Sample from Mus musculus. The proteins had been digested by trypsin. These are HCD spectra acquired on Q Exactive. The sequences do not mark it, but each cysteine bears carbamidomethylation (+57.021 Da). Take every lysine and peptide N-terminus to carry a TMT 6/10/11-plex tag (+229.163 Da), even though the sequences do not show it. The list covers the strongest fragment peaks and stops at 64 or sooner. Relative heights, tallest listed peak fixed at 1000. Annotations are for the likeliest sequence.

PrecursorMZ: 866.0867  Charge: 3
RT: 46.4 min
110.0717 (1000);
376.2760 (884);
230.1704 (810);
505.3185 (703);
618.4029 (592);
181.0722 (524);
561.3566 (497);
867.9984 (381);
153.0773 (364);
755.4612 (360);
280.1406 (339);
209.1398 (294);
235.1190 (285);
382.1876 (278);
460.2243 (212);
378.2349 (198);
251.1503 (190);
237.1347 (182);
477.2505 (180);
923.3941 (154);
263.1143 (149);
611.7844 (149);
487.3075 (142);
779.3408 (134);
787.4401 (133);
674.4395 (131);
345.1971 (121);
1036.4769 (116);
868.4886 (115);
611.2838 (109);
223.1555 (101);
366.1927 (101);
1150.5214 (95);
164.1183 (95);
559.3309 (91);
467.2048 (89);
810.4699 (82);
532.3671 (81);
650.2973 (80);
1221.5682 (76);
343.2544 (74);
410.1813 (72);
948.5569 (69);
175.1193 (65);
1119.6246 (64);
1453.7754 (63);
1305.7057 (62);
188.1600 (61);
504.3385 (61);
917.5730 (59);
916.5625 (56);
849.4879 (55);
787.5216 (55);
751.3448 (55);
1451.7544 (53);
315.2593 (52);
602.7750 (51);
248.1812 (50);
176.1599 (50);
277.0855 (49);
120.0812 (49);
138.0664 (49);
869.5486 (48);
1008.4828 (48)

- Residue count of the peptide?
  Length: 18 residues.

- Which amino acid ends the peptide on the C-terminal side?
  Lysine, written K.

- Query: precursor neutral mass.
  Neutral mass: 2595.238 Da; formula: (m/z − 1.00728) × 3.

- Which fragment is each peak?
  110.0717: Imm-H, 376.2760: y1, 230.1704: intact tag, 505.3185: y2, 618.4029: y3, 755.4612: y4, 460.2243: b2, 378.2349: y4^2, 251.1503: internal-LH, 923.3941: b6, 487.3075: y2-H2O, 779.3408: b4, 345.1971: b1, 1036.4769: b7, 223.1555: internal-LH-CO, 1150.5214: b8, 650.2973: b3, 1221.5682: b9, 751.3448: a4, 277.0855: internal-M[+15.9949]E, 1008.4828: a7

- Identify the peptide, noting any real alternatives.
  #1 DDW[+3.9949]ESGLNAM[+15.9949]ECALHLEK [0.90]

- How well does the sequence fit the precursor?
  The m/z should be 866.0856 in theory, so the error is +1.2 ppm.

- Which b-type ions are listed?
  b1, b2, b3, b4, b6, b7, b8 and b9.

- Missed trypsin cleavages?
  There are none.

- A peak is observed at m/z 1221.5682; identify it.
  It is b9 at m/z 1221.5682: the first 9 residues (DDWESGLNA), charge 1+.